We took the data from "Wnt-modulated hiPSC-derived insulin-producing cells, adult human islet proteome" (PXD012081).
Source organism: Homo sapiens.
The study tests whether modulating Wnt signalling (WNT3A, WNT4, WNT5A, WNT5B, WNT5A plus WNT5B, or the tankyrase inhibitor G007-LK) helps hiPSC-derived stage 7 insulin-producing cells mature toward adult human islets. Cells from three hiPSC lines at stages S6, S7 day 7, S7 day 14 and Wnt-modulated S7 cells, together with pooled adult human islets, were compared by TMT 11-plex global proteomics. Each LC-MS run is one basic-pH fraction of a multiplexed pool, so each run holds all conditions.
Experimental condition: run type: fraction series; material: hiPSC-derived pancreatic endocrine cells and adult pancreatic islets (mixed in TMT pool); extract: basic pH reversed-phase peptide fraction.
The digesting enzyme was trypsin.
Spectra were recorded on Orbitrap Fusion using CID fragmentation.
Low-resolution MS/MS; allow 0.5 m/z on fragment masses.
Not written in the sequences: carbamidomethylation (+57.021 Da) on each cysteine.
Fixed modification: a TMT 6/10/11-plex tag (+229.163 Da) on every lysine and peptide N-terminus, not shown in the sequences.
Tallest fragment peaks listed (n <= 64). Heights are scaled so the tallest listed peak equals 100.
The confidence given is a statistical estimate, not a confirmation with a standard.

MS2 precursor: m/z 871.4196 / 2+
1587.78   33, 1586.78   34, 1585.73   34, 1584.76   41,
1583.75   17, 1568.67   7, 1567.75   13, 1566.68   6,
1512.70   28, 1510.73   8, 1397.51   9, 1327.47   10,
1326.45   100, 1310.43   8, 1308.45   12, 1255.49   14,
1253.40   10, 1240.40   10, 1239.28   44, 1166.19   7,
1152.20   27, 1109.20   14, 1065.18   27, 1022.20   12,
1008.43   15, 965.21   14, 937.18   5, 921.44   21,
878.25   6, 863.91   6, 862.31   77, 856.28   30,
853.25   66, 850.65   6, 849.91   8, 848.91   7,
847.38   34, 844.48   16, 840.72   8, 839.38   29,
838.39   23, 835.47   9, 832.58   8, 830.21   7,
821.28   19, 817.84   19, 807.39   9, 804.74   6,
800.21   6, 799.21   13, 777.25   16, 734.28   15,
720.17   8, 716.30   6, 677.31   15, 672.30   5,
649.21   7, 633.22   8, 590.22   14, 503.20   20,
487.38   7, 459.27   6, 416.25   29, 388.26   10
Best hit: WSSSGSGSGSGSGSLGR
Confidence: 99%
Modified residues: only the fixed ones
Elemental formula: C67[13C]4H113N22[15N]O28
Calculated monoisotopic mass: 1740.8230 Da
Intensity explained: 53%
Bond coverage: 16 of 16
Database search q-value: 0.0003
Residues the ladder does not order: none
Peak labels: {"y16": 1326.45, "parent-H2O^2": 862.31, "y15": 1239.28, "b1": 416.25, "y14": 1152.20, "y13": 1065.18, "y11": 921.44, "b2": 503.20, "b6": 821.28, "y9": 777.25, "b5": 734.28, "b4": 677.31, "y12": 1008.43, "b8": 965.21, "b10": 1109.20, "b3": 590.22, "b16": 1567.75, "y16-H2O": 1308.45, "b9": 1022.20, "y15+i": 1240.40, "b12": 1253.40, "a1": 388.26, "y16+i": 1327.47, "b14": 1397.51, "y7": 633.22, "b15": 1510.73, "b13": 1310.43, "y8": 720.17, "b11": 1166.19, "a4": 649.21, "b16+i": 1568.67, "b7": 878.25, "b5-H2O": 716.30}